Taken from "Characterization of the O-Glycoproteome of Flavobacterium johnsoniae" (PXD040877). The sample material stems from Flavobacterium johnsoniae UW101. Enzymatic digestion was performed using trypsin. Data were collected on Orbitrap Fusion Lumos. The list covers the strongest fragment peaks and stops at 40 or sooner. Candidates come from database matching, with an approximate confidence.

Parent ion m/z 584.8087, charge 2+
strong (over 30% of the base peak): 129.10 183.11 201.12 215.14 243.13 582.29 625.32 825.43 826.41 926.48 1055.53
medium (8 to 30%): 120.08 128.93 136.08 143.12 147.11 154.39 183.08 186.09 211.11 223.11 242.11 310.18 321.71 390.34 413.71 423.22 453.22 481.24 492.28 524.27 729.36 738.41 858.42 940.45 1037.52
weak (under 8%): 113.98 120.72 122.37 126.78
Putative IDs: {"IETSITTFEK": "99%"}
Elemental formula: C52H85N11O19; Calculated monoisotopic mass: 1167.6023 Da; Share of listed intensity explained: 62%; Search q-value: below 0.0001; Source protein: Phosphate acetyltransferase (Fjoh_3529, A5FE25); Protein's organism: Flavobacterium johnsoniae; Order not shown by the fragments: F8-E9
Matched peaks:
- y1 +K, 147.11
- y3 +FE, 423.22
- y4 +T, 524.27
- y5 +T, 625.32
- y6 +I, 738.41
- y7 +S, 825.43
- y8 +T, 926.48
- y9 +E, 1055.53
- b2 +IE, 243.13
- y1-H2O, 129.10
- y9-H2O, 1037.52
- a2, 215.14
- int. SI-H2O, 183.11
- int. SI, 201.12
- F immonium, 120.08
Another precursor seems to contribute: EVNPFTGNYK [z=2] - y2 310.18, y4 481.24, y5 582.29, y6 729.36, y7 826.41, y8 940.45